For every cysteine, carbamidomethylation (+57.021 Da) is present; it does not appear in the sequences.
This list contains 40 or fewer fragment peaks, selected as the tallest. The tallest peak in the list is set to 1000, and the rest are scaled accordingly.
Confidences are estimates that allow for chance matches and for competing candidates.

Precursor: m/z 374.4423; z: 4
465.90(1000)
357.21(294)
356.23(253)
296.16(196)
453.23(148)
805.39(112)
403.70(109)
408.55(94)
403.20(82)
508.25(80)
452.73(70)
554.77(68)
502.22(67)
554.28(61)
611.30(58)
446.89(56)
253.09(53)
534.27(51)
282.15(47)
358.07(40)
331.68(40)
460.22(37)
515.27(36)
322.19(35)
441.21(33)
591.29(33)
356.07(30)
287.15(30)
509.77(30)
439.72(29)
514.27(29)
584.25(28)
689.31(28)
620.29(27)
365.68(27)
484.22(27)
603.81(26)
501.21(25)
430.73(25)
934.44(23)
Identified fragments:
y(4)-18^2: 287.15
y(4)^2: 296.16
y(6)^2: 403.20
y(9)^3: 408.55
y(10)^3: 446.89
b(8)^2: 452.73
y(11)^3: 465.90
b(9)-18^2: 508.25
y(8)^2: 534.27
b(5): 591.29
y(9)-17^2: 603.81
y(5)-17: 689.31
y(6): 805.39
Suggested sequence: VGDRYVVDEMRR
Conf.: high
Competing matches: n/a
PTMs: none
Chemical formula: C62H103N21O20S
Precursor mass error: -0.5 ppm
Matched intensity: 53%
Organism: Myxococcus xanthus
Measured neutral mass: 1493.740 Da

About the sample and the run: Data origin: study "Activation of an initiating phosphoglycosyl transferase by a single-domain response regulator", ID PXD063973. Species of origin: Myxococcus xanthus DK 1622. Experimental condition: strain: DK1622 background; material: cells. The protease used was trypsin. Measured on Orbitrap Exploris 480 (HCD).